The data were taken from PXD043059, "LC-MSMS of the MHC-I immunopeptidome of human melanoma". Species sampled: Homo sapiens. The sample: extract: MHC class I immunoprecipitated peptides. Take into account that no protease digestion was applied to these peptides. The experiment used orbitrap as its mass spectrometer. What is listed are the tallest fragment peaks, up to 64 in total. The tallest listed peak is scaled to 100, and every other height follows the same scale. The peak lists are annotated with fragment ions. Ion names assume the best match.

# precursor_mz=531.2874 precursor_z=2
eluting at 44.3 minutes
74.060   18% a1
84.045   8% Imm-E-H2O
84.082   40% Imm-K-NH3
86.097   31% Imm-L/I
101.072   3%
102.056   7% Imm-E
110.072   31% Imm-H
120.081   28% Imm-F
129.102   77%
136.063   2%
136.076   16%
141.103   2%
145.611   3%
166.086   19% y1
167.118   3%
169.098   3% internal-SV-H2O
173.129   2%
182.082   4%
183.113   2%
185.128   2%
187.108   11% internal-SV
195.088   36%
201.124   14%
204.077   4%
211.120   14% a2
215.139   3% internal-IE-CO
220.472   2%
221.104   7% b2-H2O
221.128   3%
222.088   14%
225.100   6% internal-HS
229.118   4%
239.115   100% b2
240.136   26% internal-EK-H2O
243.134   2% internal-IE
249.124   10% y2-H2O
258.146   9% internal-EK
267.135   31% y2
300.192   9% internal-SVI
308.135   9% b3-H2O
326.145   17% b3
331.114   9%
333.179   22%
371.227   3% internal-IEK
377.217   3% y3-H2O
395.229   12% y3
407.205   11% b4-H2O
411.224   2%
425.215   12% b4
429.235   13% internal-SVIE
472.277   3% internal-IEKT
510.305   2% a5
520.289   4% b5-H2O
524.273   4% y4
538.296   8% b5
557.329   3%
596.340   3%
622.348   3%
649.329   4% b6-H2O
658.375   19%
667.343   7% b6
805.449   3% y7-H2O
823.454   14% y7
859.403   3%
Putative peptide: THSVIEKTF (firm)
Mods: none; Chemical formula: C48H76N12O15; Calculated monoisotopic mass: 1060.5553 Da; Stretches of unproven order: T1-H2